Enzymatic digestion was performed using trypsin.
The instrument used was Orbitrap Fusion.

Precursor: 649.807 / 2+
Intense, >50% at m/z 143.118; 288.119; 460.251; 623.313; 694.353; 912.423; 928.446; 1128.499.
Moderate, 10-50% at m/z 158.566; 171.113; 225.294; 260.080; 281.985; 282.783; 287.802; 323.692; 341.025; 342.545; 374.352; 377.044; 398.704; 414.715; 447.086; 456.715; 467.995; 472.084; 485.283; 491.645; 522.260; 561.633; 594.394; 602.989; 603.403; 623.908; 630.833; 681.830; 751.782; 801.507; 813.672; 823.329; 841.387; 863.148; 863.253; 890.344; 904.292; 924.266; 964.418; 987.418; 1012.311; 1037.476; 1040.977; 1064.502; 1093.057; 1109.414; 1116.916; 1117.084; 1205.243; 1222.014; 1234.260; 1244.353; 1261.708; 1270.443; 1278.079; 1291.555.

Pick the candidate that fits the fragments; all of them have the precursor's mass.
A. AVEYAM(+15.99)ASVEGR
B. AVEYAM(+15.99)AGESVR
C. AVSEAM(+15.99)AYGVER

C fits best. b and y ions that find a matching peak: 3 for A, 2 for B and 8 for C.

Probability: 0.99
Assigned peaks:
* 460.251 = y4
* 623.313 = y5
* 694.353 = y6
* 841.387 = y7
* 912.423 = y8
* 456.715 = y8^2
* 1128.499 = y10
* 171.113 = b2
* 1064.502 = y10-CH4SO
* 143.118 = a2
* 288.119 = int SEA